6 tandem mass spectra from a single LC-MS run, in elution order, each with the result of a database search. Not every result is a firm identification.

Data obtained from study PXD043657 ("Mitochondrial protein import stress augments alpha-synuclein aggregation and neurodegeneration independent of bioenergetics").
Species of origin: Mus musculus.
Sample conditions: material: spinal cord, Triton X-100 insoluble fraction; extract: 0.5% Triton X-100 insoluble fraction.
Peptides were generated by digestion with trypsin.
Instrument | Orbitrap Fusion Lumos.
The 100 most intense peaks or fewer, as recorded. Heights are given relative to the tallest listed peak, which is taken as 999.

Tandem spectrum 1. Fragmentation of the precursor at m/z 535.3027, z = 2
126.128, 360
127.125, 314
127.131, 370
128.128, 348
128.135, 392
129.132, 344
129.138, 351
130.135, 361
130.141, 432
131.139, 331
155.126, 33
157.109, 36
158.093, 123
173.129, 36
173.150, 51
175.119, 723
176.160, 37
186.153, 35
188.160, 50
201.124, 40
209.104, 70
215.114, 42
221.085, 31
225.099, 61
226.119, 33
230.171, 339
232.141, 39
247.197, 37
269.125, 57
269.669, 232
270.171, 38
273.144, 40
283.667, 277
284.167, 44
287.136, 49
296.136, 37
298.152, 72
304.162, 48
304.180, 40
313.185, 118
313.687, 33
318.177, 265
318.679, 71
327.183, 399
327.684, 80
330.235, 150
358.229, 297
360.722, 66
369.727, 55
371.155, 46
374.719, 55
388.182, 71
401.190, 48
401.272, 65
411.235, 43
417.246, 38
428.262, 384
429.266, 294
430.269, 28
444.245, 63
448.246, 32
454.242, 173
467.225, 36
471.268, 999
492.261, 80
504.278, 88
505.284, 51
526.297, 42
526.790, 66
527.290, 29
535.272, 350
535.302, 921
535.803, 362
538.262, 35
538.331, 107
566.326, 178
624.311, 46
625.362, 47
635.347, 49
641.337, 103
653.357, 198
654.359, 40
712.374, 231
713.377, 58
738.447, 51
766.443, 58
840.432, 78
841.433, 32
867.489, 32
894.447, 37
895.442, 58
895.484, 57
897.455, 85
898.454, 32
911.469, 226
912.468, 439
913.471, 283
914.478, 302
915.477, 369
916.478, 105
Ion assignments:
y1 +R 175.119
y2 +E 304.162
y3 +L 417.246
y4 +S 504.278
y5 +H 641.337
y6 +A 712.374
b1 +[+229.1629]-Q 358.229
b3 +AH 566.326
b4 +S 653.357
b4++ 327.183
b5 +L 766.443
b6 +E 895.484
b6++ 448.246
y1-H2O 157.109
y1-NH3 158.093
y2-NH3 287.136
y5-NH3 624.311
b4-H2O 635.347
b4-H2O++ 318.177
b5-H2O++ 374.719
a1 330.235
a2 401.272
a3 538.331
a4 625.362
a5 738.447
a6 867.489
p-H2O++ 526.297
p-NH3++ 526.790
p++ 535.302
internal AHS 296.136
internal HSLE 467.225
cleaved tag 230.171
reporter 126.128
reporter 127.125
reporter 127.131
reporter 128.128
reporter 128.135
reporter 129.132
reporter 129.138
reporter 130.135
reporter 130.141
reporter 131.139
b4-H2O++ 13C 318.679
b4++ 13C 327.684
y4 13C 505.284
p-NH3++ 13C 527.290
p++ 13C 535.803
b4 13C 654.359
y6 13C 713.377
Proposed sequence: [+229.1629]-QAHSLER - 0.99
Monoisotopic mass: 1068.5879 Da

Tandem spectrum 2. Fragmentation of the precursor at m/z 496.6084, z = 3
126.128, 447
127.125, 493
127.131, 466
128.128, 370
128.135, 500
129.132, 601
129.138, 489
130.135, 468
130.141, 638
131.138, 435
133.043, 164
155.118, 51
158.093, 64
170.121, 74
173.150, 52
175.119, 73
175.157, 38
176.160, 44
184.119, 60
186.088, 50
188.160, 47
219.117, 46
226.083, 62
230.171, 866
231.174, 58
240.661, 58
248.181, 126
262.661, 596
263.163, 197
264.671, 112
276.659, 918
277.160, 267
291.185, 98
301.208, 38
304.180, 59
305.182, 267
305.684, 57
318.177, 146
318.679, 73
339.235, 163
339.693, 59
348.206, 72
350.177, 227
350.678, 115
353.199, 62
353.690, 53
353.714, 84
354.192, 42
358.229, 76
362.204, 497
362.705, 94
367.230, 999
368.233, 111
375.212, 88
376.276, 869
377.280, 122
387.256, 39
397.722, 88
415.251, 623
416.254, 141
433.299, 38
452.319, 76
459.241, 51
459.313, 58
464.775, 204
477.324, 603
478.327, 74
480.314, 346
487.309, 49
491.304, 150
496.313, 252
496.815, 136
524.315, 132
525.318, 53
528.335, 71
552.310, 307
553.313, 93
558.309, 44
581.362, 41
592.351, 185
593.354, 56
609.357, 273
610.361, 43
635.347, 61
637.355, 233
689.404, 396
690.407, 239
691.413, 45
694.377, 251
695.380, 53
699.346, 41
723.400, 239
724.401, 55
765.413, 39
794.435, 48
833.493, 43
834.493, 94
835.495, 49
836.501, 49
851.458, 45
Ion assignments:
y1 +K[+229.1629] 376.276
y2 +T 477.324
y3 +C[+57.0215] 637.355
y4 +G 694.377
y5 +A 765.413
b1 +[+229.1629]-H 367.230
b1++ 184.119
b2 +L 480.314
b2++ 240.661
b3 +E 609.357
b3++ 305.182
b4 +N 723.400
b4++ 362.204
b5 +A 794.435
b5++ 397.722
b6 +G 851.458
y2-H2O 459.313
b4-H2O++ 353.199
b4-NH3++ 353.690
a1 339.235
a2 452.319
a3 581.362
internal NA-CO 158.093
internal NA 186.088
C(cam) immonium 133.043
cleaved tag 230.171
reporter 126.128
reporter 127.125
reporter 127.131
reporter 128.128
reporter 128.135
reporter 129.132
reporter 129.138
reporter 130.135
reporter 130.141
reporter 131.138
cleaved tag 13C 231.174
b3++ 13C 305.684
b4-NH3++ 13C 354.192
b4++ 13C 362.705
b1 13C 368.233
y1 13C 377.280
y2 13C 478.327
b3 13C 610.361
y4 13C 695.380
b4 13C 724.401
Proposed sequence: [+229.1629]-HLENAGC[+57.0215]TK[+229.1629] - 0.99
Monoisotopic mass: 1486.7968 Da

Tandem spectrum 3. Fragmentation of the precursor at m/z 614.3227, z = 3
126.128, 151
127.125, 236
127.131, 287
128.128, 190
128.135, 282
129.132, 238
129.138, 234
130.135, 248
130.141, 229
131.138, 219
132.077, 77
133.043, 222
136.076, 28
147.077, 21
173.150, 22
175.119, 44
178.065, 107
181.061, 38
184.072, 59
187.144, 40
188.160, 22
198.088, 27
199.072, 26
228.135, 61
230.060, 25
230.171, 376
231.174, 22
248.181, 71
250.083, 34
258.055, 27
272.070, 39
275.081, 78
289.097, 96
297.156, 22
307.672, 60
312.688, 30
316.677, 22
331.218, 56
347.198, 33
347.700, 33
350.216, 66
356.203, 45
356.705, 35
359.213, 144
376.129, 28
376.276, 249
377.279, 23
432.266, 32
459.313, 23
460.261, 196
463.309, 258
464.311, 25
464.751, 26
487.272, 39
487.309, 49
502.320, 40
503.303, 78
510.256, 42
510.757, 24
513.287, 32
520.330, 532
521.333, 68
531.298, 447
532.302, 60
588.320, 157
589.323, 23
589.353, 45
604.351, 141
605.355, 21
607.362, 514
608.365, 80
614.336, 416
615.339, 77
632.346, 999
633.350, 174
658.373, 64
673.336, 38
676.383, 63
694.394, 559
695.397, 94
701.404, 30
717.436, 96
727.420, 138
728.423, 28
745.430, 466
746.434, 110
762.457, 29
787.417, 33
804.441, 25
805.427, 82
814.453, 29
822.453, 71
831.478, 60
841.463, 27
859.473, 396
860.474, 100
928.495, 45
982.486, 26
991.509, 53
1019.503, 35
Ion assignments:
y1 +K[+229.1629] 376.276
y2 +S 463.309
y3 +G 520.330
y4 +S 607.362
y5 +S 694.394
y5++ 347.700
y6 +Q 822.453
y7 +C[+57.0215] 982.486
b1 +[+229.1629]-E 359.213
b2 +T 460.261
b3 +A 531.298
b4 +T 632.346
b5 +L 745.430
b6 +N 859.473
b7 +C[+57.0215] 1019.503
y3-H2O 502.320
y4-H2O 589.353
y5-H2O 676.383
y6-H2O 804.441
y6-NH3 805.427
b3-H2O 513.287
b5-H2O 727.420
b6-H2O 841.463
a1 331.218
a2 432.266
a3 503.303
a4 604.351
a5 717.436
a6 831.478
a7 991.509
internal LN 228.135
internal NC[+57.0215] 275.081
internal C[+57.0215]Q 289.097
internal C[+57.0215]QS 376.129
C(cam) immonium 133.043
cleaved tag 230.171
reporter 126.128
reporter 127.125
reporter 127.131
reporter 128.128
reporter 128.135
reporter 129.132
reporter 129.138
reporter 130.135
reporter 130.141
reporter 131.138
cleaved tag 13C 231.174
y1 13C 377.279
y2 13C 464.311
y3 13C 521.333
b3 13C 532.302
a4 13C 605.355
y4 13C 608.365
b4 13C 633.350
y5 13C 695.397
b5-H2O 13C 728.423
b5 13C 746.434
b6 13C 860.474
Proposed sequence: [+229.1629]-ETATLNC[+57.0215]QSSGSK[+229.1629] - 0.99
Monoisotopic mass: 1839.9402 Da

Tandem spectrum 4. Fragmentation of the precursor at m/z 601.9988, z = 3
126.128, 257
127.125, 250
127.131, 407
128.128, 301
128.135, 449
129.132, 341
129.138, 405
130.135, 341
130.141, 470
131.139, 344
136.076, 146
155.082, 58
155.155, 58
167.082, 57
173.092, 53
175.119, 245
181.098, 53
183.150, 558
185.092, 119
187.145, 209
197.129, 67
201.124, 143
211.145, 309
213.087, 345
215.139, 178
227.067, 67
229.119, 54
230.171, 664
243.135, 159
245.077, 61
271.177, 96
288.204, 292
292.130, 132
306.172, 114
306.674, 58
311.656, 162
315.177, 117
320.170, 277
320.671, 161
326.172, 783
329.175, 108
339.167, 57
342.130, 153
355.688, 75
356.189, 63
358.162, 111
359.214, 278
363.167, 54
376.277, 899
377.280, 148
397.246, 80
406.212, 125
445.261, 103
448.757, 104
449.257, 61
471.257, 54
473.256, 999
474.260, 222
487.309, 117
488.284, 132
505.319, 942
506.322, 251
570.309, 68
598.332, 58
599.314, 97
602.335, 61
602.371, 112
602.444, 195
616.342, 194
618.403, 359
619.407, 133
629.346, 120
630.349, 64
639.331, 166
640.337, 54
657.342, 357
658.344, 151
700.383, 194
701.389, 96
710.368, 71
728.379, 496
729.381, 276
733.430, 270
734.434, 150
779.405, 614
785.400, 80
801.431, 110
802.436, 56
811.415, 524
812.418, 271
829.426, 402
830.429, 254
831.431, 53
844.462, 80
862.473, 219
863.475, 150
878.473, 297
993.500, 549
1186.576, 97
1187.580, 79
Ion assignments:
y1 +K[+229.1629] 376.277
y2 +E 505.319
y3 +L 618.403
y4 +D 733.430
y5 +E 862.473
y6++ +L 488.284
b1 +[+229.1629]-E 359.214
b2 +N 473.256
b3 +P 570.309
b4 +S 657.342
b5 +A 728.379
b6 +T 829.426
b9 +LED 1186.576
y2-H2O 487.309
y5-H2O 844.462
b4-H2O 639.331
b5-H2O 710.368
b6-H2O 811.415
a2 445.261
a4 629.346
a5 700.383
a6 801.431
internal LED 358.162
cleaved tag 230.171
reporter 126.128
reporter 127.125
reporter 127.131
reporter 128.128
reporter 128.135
reporter 129.132
reporter 129.138
reporter 130.135
reporter 130.141
reporter 131.139
y1 13C 377.280
b2 13C 474.260
y2 13C 506.322
y3 13C 619.407
a4 13C 630.349
b4-H2O 13C 640.337
b4 13C 658.344
a5 13C 701.389
b5 13C 729.381
y4 13C 734.434
a6 13C 802.436
b6-H2O 13C 812.418
b6 13C 830.429
b6 13C2 831.431
y5 13C 863.475
b9 13C 1187.580
Proposed sequence: [+229.1629]-ENPSATLEDLEK[+229.1629] - 0.99
Monoisotopic mass: 1802.9668 Da

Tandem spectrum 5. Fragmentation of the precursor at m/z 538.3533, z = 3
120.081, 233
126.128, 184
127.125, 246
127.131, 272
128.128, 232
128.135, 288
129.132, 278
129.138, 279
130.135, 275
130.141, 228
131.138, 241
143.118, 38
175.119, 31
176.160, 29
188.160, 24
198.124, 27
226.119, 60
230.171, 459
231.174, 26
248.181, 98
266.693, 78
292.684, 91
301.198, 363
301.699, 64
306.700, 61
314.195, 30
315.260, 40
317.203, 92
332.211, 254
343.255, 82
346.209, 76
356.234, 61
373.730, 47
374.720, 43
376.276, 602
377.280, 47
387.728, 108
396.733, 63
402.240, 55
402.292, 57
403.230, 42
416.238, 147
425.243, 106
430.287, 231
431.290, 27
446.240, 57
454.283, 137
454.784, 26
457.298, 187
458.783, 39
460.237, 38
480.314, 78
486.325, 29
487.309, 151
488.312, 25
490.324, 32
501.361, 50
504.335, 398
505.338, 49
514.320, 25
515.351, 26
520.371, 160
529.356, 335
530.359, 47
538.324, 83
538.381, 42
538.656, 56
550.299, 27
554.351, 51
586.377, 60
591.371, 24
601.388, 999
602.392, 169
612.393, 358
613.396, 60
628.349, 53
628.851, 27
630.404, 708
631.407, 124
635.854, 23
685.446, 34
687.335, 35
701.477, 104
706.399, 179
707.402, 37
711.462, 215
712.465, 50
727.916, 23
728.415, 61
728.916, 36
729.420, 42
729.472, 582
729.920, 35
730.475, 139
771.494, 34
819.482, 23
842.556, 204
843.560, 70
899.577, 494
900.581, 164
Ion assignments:
y1 +K[+229.1629] 376.276
y2 +Q 504.335
y3 +P 601.388
y3++ 301.198
y5 +GI 771.494
b1 +[+229.1629]-S 317.203
b2 +L 430.287
b3 +V 529.356
b4 +T 630.404
b5 +V 729.472
b6 +L 842.556
b7 +G 899.577
y2-H2O 486.325
y2-NH3 487.309
y3-NH3++ 292.684
b4-H2O 612.393
b5-H2O 711.462
a2 402.292
a3 501.361
a5 701.477
internal PQ-CO 198.124
internal PQ 226.119
cleaved tag 230.171
reporter 126.128
reporter 127.125
reporter 127.131
reporter 128.128
reporter 128.135
reporter 129.132
reporter 129.138
reporter 130.135
reporter 130.141
reporter 131.138
cleaved tag 13C 231.174
y3++ 13C 301.699
y1 13C 377.280
b2 13C 431.290
y2-NH3 13C 488.312
y2 13C 505.338
b3 13C 530.359
y3 13C 602.392
b4-H2O 13C 613.396
b4 13C 631.407
b5-H2O 13C 712.465
b5 13C 730.475
b6 13C 843.560
b7 13C 900.581
Proposed sequence: [+229.1629]-SLVTVLGIPQK[+229.1629] - 0.99
Monoisotopic mass: 1612.0329 Da

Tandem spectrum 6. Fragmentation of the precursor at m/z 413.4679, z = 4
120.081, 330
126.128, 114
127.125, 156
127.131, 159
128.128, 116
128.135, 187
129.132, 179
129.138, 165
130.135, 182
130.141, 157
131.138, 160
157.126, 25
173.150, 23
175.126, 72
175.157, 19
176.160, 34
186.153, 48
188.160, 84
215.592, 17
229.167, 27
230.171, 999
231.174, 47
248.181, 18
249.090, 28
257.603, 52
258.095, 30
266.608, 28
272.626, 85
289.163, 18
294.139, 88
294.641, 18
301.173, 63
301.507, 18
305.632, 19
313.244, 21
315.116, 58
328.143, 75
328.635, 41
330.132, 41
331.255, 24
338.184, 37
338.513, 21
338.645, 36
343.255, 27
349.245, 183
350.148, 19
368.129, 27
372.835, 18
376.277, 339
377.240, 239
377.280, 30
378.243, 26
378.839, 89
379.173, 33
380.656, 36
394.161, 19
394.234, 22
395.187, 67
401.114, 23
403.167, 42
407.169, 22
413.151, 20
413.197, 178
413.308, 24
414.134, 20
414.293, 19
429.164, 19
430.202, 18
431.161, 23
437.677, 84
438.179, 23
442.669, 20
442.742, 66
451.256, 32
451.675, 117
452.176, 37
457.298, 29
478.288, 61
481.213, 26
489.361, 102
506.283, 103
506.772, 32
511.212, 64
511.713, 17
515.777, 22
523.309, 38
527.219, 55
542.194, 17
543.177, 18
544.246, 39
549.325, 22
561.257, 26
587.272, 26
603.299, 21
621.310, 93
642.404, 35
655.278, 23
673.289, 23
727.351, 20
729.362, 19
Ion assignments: -
Proposed sequence: not identified